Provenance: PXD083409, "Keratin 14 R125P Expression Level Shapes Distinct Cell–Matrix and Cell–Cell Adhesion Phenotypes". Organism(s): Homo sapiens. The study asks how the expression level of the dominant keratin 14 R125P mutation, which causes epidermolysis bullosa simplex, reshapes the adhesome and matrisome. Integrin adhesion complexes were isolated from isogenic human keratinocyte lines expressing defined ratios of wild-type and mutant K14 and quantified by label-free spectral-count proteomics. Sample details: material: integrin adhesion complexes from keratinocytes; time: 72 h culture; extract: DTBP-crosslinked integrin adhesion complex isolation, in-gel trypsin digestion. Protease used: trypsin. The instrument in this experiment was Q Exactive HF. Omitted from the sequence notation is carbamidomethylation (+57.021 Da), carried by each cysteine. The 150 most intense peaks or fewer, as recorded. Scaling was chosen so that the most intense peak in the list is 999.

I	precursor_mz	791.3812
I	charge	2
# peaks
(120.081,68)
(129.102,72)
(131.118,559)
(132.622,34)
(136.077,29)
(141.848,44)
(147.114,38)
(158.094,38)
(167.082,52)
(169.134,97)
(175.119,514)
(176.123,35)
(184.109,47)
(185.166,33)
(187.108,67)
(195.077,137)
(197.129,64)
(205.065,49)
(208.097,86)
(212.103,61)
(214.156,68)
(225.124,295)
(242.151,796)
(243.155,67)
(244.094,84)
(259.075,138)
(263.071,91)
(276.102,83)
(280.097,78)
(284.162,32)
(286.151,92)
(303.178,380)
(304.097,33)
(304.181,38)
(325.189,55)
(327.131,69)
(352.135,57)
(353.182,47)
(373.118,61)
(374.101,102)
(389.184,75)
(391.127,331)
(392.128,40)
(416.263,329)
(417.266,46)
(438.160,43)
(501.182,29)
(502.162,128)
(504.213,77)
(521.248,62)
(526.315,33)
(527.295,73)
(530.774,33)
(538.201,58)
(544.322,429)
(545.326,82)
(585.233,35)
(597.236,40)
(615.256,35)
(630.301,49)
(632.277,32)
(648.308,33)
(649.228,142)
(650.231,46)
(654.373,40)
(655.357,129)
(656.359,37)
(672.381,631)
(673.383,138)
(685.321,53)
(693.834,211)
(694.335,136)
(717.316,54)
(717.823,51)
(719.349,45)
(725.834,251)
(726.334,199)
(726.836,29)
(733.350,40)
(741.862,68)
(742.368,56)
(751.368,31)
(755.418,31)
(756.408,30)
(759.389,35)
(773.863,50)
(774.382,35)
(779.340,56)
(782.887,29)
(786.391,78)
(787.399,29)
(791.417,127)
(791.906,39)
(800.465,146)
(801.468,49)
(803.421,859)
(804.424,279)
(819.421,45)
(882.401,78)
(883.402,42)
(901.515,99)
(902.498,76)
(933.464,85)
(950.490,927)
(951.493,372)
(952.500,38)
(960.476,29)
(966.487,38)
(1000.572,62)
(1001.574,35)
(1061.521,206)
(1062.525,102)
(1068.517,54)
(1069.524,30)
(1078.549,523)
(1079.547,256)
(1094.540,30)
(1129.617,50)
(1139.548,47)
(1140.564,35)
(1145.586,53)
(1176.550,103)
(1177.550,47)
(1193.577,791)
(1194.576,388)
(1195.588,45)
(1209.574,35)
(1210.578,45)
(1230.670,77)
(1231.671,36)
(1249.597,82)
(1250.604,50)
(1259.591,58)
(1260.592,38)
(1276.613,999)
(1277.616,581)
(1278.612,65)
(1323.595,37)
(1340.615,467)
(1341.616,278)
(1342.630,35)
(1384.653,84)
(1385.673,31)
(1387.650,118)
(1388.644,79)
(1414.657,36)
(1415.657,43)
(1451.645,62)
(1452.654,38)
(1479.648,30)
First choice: IQM(+15.99)DQFMQQLQR (prob. 99%)
Chemical formula: C66H108N20O21S2 | Monoisotopic mass: 1580.7439 Da | Error: +2.5 ppm | Bond coverage: 10 of 11 | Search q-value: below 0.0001 | Protein: Laminin subunit gamma-2 (LAMC2, Q13753) | Organism: Homo sapiens | Measured neutral mass: 1580.748 Da
Fragment ions:
m/z 175.119: y1
m/z 303.178: y2
m/z 416.263: y3
m/z 544.322: y4
m/z 672.381: y5
m/z 803.421: y6
m/z 950.490: y7
m/z 1078.549: y8
m/z 1193.577: y9
m/z 1340.615: y10
m/z 242.151: b2
m/z 389.184: b3
m/z 504.213: b4
m/z 632.277: b5
m/z 779.340: b6
m/z 158.094: y1-NH3
m/z 286.151: y2-NH3
m/z 526.315: y4-H2O
m/z 527.295: y4-NH3
m/z 655.357: y5-NH3
m/z 786.391: y6-NH3
m/z 933.464: y7-NH3
m/z 1061.521: y8-NH3
m/z 1176.550: y9-NH3
m/z 1276.613: y10-CH4SO
m/z 1323.595: y10-NH3
m/z 1451.645: y11-NH3
m/z 725.834: y11-H2O 2+
m/z 225.124: b2-NH3
m/z 325.189: b3-CH4SO
m/z 214.156: a2
m/z 244.094: int DQ
m/z 263.071: int M(+15.99)D
m/z 276.102: int QM(+15.99)
m/z 391.127: int QM(+15.99)D
m/z 538.201: int M(+15.99)DQF
m/z 120.081: F immonium
m/z 176.123: y1 isotope
m/z 243.155: b2 isotope
m/z 304.181: y2 isotope
m/z 392.128: int QM(+15.99)D isotope
m/z 417.266: y3 isotope
m/z 545.326: y4 isotope
m/z 656.359: y5-NH3 isotope
m/z 673.383: y5 isotope
m/z 726.334: y11-H2O 2+ isotope
m/z 726.836: y11-H2O 2+ 2nd isotope
m/z 787.399: y6-NH3 isotope
m/z 804.424: y6 isotope
m/z 951.493: y7 isotope
m/z 952.500: y7 2nd isotope
m/z 1062.525: y8-NH3 isotope
m/z 1079.547: y8 isotope
m/z 1177.550: y9-NH3 isotope
m/z 1194.576: y9 isotope
m/z 1195.588: y9 2nd isotope
m/z 1277.616: y10-CH4SO isotope
m/z 1278.612: y10-CH4SO 2nd isotope
m/z 1341.616: y10 isotope
m/z 1342.630: y10 2nd isotope
m/z 1452.654: y11-NH3 isotope